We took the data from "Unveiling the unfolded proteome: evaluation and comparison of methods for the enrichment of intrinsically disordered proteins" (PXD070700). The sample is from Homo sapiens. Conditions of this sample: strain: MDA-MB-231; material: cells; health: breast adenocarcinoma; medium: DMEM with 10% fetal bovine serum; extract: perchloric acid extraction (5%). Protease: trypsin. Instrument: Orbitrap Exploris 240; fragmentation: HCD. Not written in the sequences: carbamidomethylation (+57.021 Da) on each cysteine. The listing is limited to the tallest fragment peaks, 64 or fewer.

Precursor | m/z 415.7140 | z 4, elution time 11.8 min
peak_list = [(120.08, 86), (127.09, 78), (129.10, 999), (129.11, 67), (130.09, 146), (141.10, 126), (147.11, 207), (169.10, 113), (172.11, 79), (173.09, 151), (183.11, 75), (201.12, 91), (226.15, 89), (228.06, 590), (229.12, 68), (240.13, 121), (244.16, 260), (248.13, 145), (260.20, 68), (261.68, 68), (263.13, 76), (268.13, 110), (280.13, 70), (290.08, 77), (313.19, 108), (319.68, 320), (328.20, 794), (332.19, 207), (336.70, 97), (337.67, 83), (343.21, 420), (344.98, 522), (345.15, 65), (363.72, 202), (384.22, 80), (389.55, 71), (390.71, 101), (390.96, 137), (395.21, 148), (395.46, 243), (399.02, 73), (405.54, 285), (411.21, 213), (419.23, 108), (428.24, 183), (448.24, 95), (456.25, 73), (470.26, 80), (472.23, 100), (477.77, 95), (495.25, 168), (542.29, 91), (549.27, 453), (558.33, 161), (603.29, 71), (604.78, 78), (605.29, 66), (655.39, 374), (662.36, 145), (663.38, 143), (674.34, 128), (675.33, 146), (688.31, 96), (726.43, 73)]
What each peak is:
y(3) +PAR 343.21
y(3)^2 172.11
y(5) +SK 558.33
y(6) +P 655.39
y(6)^2 328.20
y(7) +A 726.43
y(7)^2 363.72
y(8)^2 +E 428.24
y(9)^2 +V 477.77
y(10)^2 +E 542.29
b(13)^3 472.23
y(6)-NH3^2 319.68
y(8)-H2O^2 419.23
b(2)-H2O 240.13
b(5)-H2O^2 280.13
b(6)-H2O 688.31
p-H2O^4 411.21
int APSK 384.22
R immonium 129.11
Possible peptides:
1. EKTAM[Oxidation]EVEAPSKPAR | secure, 99%
Mass error: -1.7 ppm
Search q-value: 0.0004
Order not fixed by the main ion series: E1-M5, S11-K12, A14-R15